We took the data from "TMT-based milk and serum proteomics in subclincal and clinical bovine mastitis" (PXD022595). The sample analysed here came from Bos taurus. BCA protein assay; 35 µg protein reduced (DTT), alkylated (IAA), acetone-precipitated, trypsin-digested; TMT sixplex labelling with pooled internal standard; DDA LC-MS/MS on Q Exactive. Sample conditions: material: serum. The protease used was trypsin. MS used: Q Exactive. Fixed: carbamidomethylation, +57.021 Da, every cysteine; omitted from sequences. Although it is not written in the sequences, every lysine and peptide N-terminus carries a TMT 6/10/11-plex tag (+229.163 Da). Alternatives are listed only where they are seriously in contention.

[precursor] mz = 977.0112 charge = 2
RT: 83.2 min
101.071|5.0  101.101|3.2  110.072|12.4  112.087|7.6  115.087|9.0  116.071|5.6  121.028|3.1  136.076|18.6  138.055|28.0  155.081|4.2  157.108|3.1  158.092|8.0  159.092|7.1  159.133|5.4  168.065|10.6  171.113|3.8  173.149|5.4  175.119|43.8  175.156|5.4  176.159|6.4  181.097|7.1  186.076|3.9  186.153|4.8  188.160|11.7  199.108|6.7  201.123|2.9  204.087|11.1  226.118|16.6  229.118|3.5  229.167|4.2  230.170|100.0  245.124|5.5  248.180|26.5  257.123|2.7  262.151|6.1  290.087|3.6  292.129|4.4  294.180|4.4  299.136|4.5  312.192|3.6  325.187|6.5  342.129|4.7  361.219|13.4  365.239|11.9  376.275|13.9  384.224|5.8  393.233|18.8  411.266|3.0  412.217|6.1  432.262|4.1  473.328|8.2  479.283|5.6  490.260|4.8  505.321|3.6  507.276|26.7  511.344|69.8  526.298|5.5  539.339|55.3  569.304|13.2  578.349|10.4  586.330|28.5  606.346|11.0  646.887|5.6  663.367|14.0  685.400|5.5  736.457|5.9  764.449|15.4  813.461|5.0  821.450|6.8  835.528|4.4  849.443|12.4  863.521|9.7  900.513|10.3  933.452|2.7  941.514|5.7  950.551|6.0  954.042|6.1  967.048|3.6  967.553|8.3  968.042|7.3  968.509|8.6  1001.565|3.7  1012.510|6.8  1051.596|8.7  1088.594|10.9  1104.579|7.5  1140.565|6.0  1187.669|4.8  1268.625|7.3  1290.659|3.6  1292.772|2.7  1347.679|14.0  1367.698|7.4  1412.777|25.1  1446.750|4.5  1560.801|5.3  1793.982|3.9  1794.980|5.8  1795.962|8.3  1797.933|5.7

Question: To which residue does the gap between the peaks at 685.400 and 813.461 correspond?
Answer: The spacing of 128.061 matches glutamine (Q), whose residue mass is 128.059.

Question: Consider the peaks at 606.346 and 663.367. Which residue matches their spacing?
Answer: Delta = 57.021; match: glycine (G) (residue mass 57.021).

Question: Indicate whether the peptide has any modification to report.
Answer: None.

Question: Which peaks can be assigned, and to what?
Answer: 175.12 = y1 +R, 586.33 = y6, 685.40 = y7 +V, 813.46 = y8 +Q, 941.51 = y9 +Q, 1104.58 = y10 +Y, 1290.66 = y11 +W, 1347.68 = y12 +G, 1446.75 = y13 +V, 1560.80 = y14 +N, 393.23 = b1 +Y, 507.28 = b2 +N, 606.35 = b3 +V, 663.37 = b4 +G, 849.44 = b5 +W, 1012.51 = b6 +Y, 1140.57 = b7 +Q, 1268.63 = b8 +Q, 1367.70 = b9 +V, 157.11 = y1-H2O, 158.09 = y1-NH3, 569.30 = y6-NH3, 365.24 = a1, 479.28 = a2, 578.35 = a3, 821.45 = a5, 299.14 = int(PGSG), 325.19 = int(QVP), 412.22 = int(PGSGL), 101.07 = imm(Q), 112.09 = imm(R-NH3), 136.08 = imm(Y), 159.09 = imm(W), 230.17 = cleaved tag

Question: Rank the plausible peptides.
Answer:
  YNVGWYQQVPGSGLR [0.99]